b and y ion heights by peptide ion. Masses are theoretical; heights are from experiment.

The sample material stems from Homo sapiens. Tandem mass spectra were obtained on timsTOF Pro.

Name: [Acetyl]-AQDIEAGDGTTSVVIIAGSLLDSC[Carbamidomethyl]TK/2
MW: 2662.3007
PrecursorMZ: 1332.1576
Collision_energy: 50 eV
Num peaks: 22
357.140 100 b3
470.225 46 b4
495.223 42 y4
599.267 46 b5
610.250 29 y5
670.304 62 b6
723.334 48 y6
727.326 40 b7
836.418 95 y7
842.353 57 b8
899.374 42 b9
923.450 35 y8
980.472 58 y9
1000.422 30 b10
1051.509 27 y10
1164.593 32 y11
1188.501 14 b12
1277.677 11 y12
1376.745 59 y13
1386.638 66 b14
1612.807 50 b16
1683.844 23 b17

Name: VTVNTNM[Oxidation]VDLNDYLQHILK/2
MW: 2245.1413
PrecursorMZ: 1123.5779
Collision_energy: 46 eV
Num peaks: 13
414.235 58 b4
510.340 71 y4
515.282 89 b5
629.325 58 b6
638.398 63 y5
776.361 74 b7
875.429 89 b8
914.546 100 y7
990.456 73 b9
1029.573 47 y8
1217.583 16 b11
1256.700 44 y10
1470.795 67 y12

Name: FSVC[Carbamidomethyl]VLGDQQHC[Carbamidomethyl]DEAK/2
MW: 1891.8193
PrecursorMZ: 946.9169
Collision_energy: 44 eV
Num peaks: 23
218.150 16 y2
235.108 44 b2
334.176 48 b3
347.193 44 y3
462.219 66 y4
494.207 98 b4
593.275 100 b5
622.250 93 y5
706.359 35 b6
759.309 92 y6
763.381 35 b7
878.408 35 b8
887.368 67 y7
1006.466 9 b9
1015.426 32 y8
1130.453 20 y9
1134.525 31 b10
1187.475 96 y10
1271.584 20 b11
1300.559 58 y11
1399.627 46 y12
1431.614 18 b12
1559.658 18 y13

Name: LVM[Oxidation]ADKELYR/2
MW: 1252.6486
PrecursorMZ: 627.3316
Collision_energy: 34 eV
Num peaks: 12
213.160 17 b2
338.182 58 y2
360.195 42 b3
451.266 53 y3
546.259 17 b5
580.309 26 y4
708.404 83 y5
803.397 18 b7
823.431 100 y6
894.468 51 y7
1041.503 61 y8
1140.572 18 y9

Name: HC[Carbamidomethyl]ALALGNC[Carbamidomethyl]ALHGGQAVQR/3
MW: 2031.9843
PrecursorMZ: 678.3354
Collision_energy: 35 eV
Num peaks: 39
298.097 35 b2
303.178 24 y2
362.184 19 b7^2
369.134 26 b3
402.246 32 y3
426.725 31 y8^2
473.283 27 y4
482.218 19 b4
483.267 43 y9^2
499.221 43 b9^2
553.255 39 b5
598.801 47 y11^2
601.342 21 y5
655.823 41 y12^2
658.363 35 y6
659.811 16 b12^2
666.339 19 b6
684.333 40 y13^2
688.322 11 b13^2
715.385 100 y7
723.361 22 b7
740.875 23 y14^2
776.394 37 y15^2
816.380 17 b16^2
832.936 61 y16^2
837.404 9 b8
852.443 37 y8
865.914 16 b17^2
868.455 20 y17^2
948.470 16 y18^2
965.528 5 y9
997.434 21 b9
1036.565 17 y10
1068.471 18 b10
1181.555 23 b11
1196.595 16 y11
1367.660 13 y13
1480.744 4 y14
1551.781 10 y15

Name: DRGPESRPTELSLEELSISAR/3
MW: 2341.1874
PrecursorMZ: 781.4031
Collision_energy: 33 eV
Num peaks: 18
272.135 56 b2
399.696 60 b7^2
426.210 44 b4
448.223 68 b8^2
533.304 50 y5
555.252 36 b5
563.268 100 b10^2
619.810 28 b11^2
642.284 38 b6
646.388 51 y6
775.431 10 y7
784.389 41 b14^2
848.910 49 b15^2
894.479 48 y16^2
904.473 23 y8
948.969 48 b17^2
1036.037 11 y19^2
1049.027 65 b19^2

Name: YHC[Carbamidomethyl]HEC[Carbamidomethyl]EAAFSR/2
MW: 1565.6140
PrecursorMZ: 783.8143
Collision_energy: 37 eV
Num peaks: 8
301.130 85 b2
461.160 100 b3
598.219 51 b4
680.336 82 y6
840.367 69 y7
1087.372 14 b8
1106.468 97 y9
1266.499 79 y10

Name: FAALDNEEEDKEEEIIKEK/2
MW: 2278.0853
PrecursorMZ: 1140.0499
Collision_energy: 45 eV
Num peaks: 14
290.150 32 b3
403.234 53 b4
404.250 43 y3
517.334 100 y4
518.261 39 b5
630.419 57 y5
632.304 32 b6
761.346 58 b7
888.504 24 y7
1017.546 49 y8
1134.459 52 b10
1145.641 12 y9
1260.668 21 y10
1262.554 12 b11

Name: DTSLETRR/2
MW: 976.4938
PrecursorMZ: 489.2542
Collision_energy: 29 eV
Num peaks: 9
304.114 34 b3
331.220 32 y2
417.198 34 b4
432.268 34 y3
546.241 34 b5
561.310 100 y4
674.394 22 y5
761.426 43 y6
803.389 23 b7

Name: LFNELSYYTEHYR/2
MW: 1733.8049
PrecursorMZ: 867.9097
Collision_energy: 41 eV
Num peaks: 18
261.160 41 b2
338.182 40 y2
375.203 60 b3
475.241 47 y3
504.245 100 b4
604.284 41 y4
617.329 39 b5
704.361 23 b6
705.331 69 y5
867.425 14 b7
868.395 80 y6
1030.488 20 b8
1031.458 22 y7
1118.490 68 y8
1231.574 32 y9
1260.578 38 b10
1360.617 15 y10
1474.660 16 y11

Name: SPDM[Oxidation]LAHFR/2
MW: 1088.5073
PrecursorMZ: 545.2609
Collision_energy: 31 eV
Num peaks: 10
300.119 100 b3
322.187 41 y2
447.154 11 b4
459.246 47 y3
530.283 89 y4
560.238 36 b5
643.367 57 y5
768.334 20 b7
790.403 15 y6
905.430 27 y7